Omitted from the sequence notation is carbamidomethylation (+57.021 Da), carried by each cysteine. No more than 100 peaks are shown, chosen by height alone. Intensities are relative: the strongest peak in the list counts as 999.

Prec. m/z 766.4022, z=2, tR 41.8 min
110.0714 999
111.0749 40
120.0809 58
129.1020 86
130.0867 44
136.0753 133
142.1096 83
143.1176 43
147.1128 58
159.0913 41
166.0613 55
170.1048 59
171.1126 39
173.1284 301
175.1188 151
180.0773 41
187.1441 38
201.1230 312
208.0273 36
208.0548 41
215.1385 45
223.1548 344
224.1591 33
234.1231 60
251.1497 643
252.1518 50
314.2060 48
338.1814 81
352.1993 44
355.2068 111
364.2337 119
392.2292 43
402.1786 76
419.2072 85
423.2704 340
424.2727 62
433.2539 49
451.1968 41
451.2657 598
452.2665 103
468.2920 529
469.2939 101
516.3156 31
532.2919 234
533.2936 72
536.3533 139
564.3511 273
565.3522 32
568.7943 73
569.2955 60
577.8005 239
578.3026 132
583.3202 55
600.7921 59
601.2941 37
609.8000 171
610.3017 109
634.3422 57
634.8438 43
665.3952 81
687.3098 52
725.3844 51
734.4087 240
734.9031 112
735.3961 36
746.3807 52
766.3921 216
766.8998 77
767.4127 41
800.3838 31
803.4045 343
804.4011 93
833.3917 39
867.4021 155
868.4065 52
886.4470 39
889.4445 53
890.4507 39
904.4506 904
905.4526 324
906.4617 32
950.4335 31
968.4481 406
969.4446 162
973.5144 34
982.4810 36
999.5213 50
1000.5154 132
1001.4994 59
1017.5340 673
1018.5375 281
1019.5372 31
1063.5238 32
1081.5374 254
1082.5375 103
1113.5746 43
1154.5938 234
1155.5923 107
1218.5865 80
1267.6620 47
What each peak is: 110.07 is immonium H | 904.45 is y8-CH4SO | 1017.53 is y9-CH4SO | 251.15 is LH internal | 451.27 is b4 | 468.29 is y4-CH4SO | 968.45 is y8 | 223.15 is LH-CO internal | 803.40 is y7-CH4SO | 423.27 is a4 | 905.45 is y8-CH4SO isotope | 201.12 is b2 | 173.13 is a2 | 1018.54 is y9-CH4SO isotope | 564.35 is b5 | 1081.54 is y9 | 577.80 is y10-CH4SO^2+ | 1154.59 is y10-CH4SO | 532.29 is y4 | 609.80 is y10^2+ | 969.44 is y8 isotope | 867.40 is y7 | 175.12 is y1 | 536.35 is a5 | 136.08 is immonium Y | 578.30 is y10-CH4SO^2+ isotope | 1000.52 is b9 | 364.23 is LLH internal | 355.21 is y3-CH4SO | 610.30 is y10^2+ isotope | 1155.59 is y10-CH4SO isotope | 1082.54 is y9 isotope | 452.27 is b4 isotope | 469.29 is y4-CH4SO isotope | 804.40 is y7-CH4SO isotope | 419.21 is y3 | 665.40 is b6 | 1218.59 is y10 | 402.18 is y3-NH3 | 533.29 is y4 isotope | 424.27 is a4 isotope | 600.79 is y10-H2O^2+ | 583.32 is y5-CH4SO | 746.38 is y6-CH4SO | 868.41 is y7 isotope | 252.15 is LH internal isotope | 433.25 is b4-H2O | 314.21 is b3 | 215.14 is LT internal | 352.20 is HLT internal | 111.07 is immonium H isotope | 187.14 is LT-CO internal | 601.29 is y10-H2O^2+ isotope | 224.16 is LH-CO internal isotope | 565.35 is b5 isotope | 906.46 is y8-CH4SO 2nd isotope | 1063.52 is y9-H2O | 950.43 is y8-H2O | 1019.54 is y9-CH4SO 2nd isotope
Match: SLLHLTGYDLPM(ox)R
Chance of being right: 0.95
Mass error: +2.2 ppm | Intensity explained: 82% | Termini: one end was not made by the enzyme

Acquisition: Digestion was done with trypsin. Spectra from Q Exactive, fragmentation method HCD.